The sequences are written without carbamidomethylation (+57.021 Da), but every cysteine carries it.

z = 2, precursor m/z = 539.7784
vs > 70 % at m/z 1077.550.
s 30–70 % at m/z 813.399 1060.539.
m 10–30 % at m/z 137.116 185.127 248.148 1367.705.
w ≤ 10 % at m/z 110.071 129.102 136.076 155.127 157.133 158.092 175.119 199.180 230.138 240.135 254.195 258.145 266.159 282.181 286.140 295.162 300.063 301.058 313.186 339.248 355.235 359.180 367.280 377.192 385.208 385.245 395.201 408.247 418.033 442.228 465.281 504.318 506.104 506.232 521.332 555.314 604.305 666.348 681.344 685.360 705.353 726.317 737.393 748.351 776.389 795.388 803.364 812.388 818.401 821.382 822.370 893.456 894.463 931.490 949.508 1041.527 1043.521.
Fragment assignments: y6 (813.40), y1 (185.13), b2-18 (248.15), y4 (555.31), y2 (313.19), y3 (442.23), y7 (949.51), b4-18 (506.23), y6-18 (795.39), b3-18 (377.19), b3 (395.20), y7-18 (931.49), y5-18 (666.35), b2 (266.16)
Match: EK[+8.0142]EELEQR[+10.0083] 99%
Modified residues: a heavy SILAC label on K2 and a heavy SILAC label on R8
Monoisotopic mass: 1077.5421 Da
Explained intensity: 26%
Backbone bonds with an ion: 7 of 7
Source protein: Eukaryotic translation initiation factor 3 subunit A (EIF3A, Q14152)
Protein positions: 590-597
Organism: Homo sapiens
Precursor neutral mass: 1077.542 Da

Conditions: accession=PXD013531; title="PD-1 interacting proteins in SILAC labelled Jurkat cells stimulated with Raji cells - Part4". The sample analysed here came from Homo sapiens. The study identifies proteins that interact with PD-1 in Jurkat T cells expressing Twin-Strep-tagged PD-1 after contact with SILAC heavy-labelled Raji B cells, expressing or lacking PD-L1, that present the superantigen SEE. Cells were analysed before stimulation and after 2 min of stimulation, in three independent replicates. Sample conditions: strain: Jurkat T cells with heavy-labelled Raji B cells; material: PD-1-OST affinity-purified complexes from cell lysate; extract: Strep-Tactin affinity purification. The digest was prepared with trypsin. Acquired on Orbitrap Fusion Lumos. Fragment m/z values are singly charged equivalents where a charge could be assigned, and as recorded otherwise.